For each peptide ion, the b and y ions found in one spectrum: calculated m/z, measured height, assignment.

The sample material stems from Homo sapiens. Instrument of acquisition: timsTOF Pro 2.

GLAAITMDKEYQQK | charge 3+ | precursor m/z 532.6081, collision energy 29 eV
469.733 ... 64 (y(7)++)
535.253 ... 50 (y(8)++)
566.293 ... 43 (y(4))
585.777 ... 87 (y(9)++)
642.319 ... 100 (y(10)++)
677.837 ... 76 (y(11)++)
695.336 ... 44 (y(5))
713.356 ... 66 (y(12)++)
823.431 ... 40 (y(6))
1170.546 ... 27 (y(9))
1283.630 ... 16 (y(10))

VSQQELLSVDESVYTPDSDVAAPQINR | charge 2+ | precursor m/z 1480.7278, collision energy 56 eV
443.225 ... 82 (b(4))
627.357 ... 92 (y(5))
685.352 ... 51 (b(6))
698.394 ... 47 (y(6))
769.432 ... 65 (y(7))
798.436 ... 58 (b(7))
868.500 ... 59 (y(8))
885.468 ... 9 (b(8))
984.536 ... 75 (b(9))
1070.559 ... 63 (y(10))
1228.606 ... 100 (b(11))
1282.639 ... 24 (y(12))
1315.638 ... 42 (b(12))
1577.769 ... 37 (b(14))

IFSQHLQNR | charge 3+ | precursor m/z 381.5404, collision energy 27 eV
289.162 ... 19 (y(2))
334.185 ... 36 (y(5)++)
348.192 ... 17 (b(3))
417.220 ... 27 (y(3))
441.731 ... 17 (y(7)++)
515.265 ... 32 (y(8)++)
530.305 ... 100 (y(4))
667.363 ... 72 (y(5))
795.422 ... 31 (y(6))
882.454 ... 19 (y(7))

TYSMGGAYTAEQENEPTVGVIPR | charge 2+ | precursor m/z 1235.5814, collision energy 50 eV
385.256 ... 100 (y(3))
484.324 ... 6 (y(4))
541.346 ... 59 (y(5))
668.271 ... 37 (b(7))
831.334 ... 42 (b(8))
838.515 ... 41 (y(8))
932.382 ... 6 (b(9))
1003.419 ... 32 (b(10))
1210.643 ... 35 (y(11))
1632.648 ... 32 (b(15))